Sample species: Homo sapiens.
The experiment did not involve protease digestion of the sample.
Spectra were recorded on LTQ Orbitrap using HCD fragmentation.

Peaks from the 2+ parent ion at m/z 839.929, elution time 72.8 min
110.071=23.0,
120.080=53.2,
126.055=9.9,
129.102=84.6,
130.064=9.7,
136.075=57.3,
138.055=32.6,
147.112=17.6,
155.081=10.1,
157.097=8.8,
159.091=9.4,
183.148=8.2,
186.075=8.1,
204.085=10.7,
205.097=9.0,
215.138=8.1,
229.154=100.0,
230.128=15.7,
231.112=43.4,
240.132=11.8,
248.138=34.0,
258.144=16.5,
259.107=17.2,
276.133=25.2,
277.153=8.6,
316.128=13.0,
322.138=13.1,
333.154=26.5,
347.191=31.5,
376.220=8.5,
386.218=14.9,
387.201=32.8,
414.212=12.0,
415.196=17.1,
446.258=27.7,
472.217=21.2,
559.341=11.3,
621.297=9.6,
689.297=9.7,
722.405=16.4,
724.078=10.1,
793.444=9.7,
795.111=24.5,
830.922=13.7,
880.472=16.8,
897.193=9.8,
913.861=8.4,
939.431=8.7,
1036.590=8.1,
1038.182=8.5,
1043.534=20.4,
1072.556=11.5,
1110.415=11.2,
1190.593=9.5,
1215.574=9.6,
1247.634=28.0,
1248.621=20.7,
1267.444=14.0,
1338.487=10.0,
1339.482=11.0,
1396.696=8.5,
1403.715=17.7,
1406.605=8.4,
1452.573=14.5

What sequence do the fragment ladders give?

A neutral mass of 1677.843 Da follows from the precursor at m/z 839.929 with charge 2+.

y series, C-terminal end first, starting from the mass of water plus a proton (19.018):
y1 147.112: +128.094 = K
y3 347.191: +200.079 = a gap consistent with A + E, or C + P
y4 446.258: +99.067 = V
y5 559.341: +113.083 = L/I
y6 722.405: +163.064 = Y
y7 793.444: +71.039 = A
y8 880.472: +87.028 = S
y9 1043.534: +163.062 = Y
y10 1190.593: +147.059 = F
y11 1247.634: +57.041 = G
Step from the last y ion to MH+: 431.22 = an unresolved gap

b ladder as read from the N-terminus, with a proton (1.007) as the base:
b2 276.133: +275.126 = a gap consistent with F + Q, or K + M(+15.99)
b3 333.154: +57.021 = G

Joining the ladders at b 333.154 and y 1247.634: 99.07 = V

Partial sequence: {275.126}GVGFYSAYLV{200.079}K. Each L may be isoleucine.

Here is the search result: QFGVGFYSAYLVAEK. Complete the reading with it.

275.126 = QF (calculated 275.127)
200.079 = AE (calculated 200.080)
The whole peptide comes to 1677.840 Da, against 1677.843 measured.

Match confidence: almost certain
Fragment assignments:
mz,ion
129.10,y1-H2O
136.08,immonium Y
120.08,immonium F
248.14,a2
347.19,y3
1247.63,y11
446.26,y4
333.15,b3
276.13,b2
472.22,b5-NH3
1043.53,y9
147.11,y1
259.11,b2-NH3
415.20,b4-NH3
880.47,y8
258.14,y2-H2O
722.41,y6
830.92,precursor-H2O++
322.14,YSA internal
316.13,b3-NH3
414.21,b4-H2O
559.34,y5
793.44,y7
1215.57,b11-H2O
1190.59,y10
205.10,FG internal
157.10,GV internal
939.43,b9-H2O
277.15,YL internal
376.22,YLV internal